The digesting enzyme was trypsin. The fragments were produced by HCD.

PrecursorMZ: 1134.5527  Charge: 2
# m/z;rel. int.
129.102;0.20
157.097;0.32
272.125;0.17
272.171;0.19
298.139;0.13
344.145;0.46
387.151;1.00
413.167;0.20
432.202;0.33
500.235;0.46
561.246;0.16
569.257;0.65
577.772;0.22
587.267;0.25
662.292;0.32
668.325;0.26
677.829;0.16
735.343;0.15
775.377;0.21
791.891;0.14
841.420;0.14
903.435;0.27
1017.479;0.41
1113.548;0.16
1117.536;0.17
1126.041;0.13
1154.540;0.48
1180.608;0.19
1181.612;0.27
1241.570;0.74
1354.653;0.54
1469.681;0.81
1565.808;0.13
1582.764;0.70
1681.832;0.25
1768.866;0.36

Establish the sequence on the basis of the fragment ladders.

The precursor sits at m/z 1134.5527 with charge 2+, so the neutral mass is 2267.091 Da.

y ladder, starting at 19.018 for water plus a proton, read from the C-terminus:
y2 272.171: +253.153 = tentatively P + R, order unknown
y3 432.202: +160.031 = C(+57.02)
y4 561.246: +129.044 = E
y5 662.292: +101.046 = T
y6 775.377: +113.085 = L/I
y7 903.435: +128.058 = Q
y8 1017.479: +114.044 = N
y9 1154.540: +137.061 = H
y10 1241.570: +87.030 = S
y11 1354.653: +113.083 = L/I
y12 1469.681: +115.028 = D
y13 1582.764: +113.083 = L/I
y14 1681.832: +99.068 = V
y15 1768.866: +87.034 = S
Intact peptide (MH+) less the final y ion: 499.23 = a gap that this step does not resolve

Stepping through the b ions from the N-terminus, beginning from a proton (1.007):
b 157.097: +156.090 = tentatively R, or G + V, order unknown
b 272.125: +115.028 = D
b 387.151: +115.026 = D
b 500.235: +113.084 = L/I
b 587.267: +87.032 = S

The steps fix (156.090 Da)DDLSVLDLSHNQLTEC[+57.0215](253.153 Da), where a mass stands for residues that they leave open. Each L may be isoleucine.

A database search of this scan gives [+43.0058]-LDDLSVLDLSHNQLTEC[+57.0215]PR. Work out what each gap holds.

The gap of 156.090 is [+43.0058]-L, calculated 156.090.
The gap of 253.153 is PR, calculated 253.154.
Calculated mass 2267.085 Da; observed 2267.091 Da.

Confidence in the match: high, 99%
Peak annotations:
y2 272.17
y3 432.20
y4 561.25
y5 662.29
y6 775.38
y7 903.44
y8 1017.48
y9 1154.54
y9++ 577.77
y10 1241.57
y11 1354.65
y11++ 677.83
y12 1469.68
y12++ 735.34
y13 1582.76
y13++ 791.89
y14 1681.83
y14++ 841.42
y15 1768.87
b1 157.10
b2 272.13
b3 387.15
b4 500.24
b5 587.27
b5-H2O 569.26
b6-H2O 668.33
a1 129.10
precursor-NH3++ 1126.04
internal DDL 344.15